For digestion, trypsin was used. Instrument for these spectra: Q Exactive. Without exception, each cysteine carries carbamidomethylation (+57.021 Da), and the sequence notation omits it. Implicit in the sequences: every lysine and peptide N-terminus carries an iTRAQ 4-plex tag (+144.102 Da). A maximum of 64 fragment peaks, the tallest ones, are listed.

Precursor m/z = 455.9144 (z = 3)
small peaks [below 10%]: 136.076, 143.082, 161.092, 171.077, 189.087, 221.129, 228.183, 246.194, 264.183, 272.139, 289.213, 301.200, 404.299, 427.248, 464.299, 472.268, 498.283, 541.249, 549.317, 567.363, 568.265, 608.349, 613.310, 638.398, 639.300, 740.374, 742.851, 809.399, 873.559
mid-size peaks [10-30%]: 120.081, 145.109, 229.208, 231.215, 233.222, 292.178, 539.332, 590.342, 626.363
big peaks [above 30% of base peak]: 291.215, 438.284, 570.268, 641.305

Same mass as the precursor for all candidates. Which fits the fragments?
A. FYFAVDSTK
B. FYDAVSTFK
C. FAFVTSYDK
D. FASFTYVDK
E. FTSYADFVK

Selected: B, FYDAVSTFK.

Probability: 0.99
Annotated peaks: imm. F (120.081); imm. Y (136.076); tag ion (145.109); internal-ST-CO (161.092); internal-ST-H2O (171.077); internal-ST (189.087); a1 (264.183); y1 (291.215); b1 (292.178); a2 (427.248); y2 (438.284); y3 (539.332); b3 (570.268); y4-H2O (608.349); a4 (613.310); y4 (626.363); b4 (641.305); b5 (740.374); b6-H2O (809.399)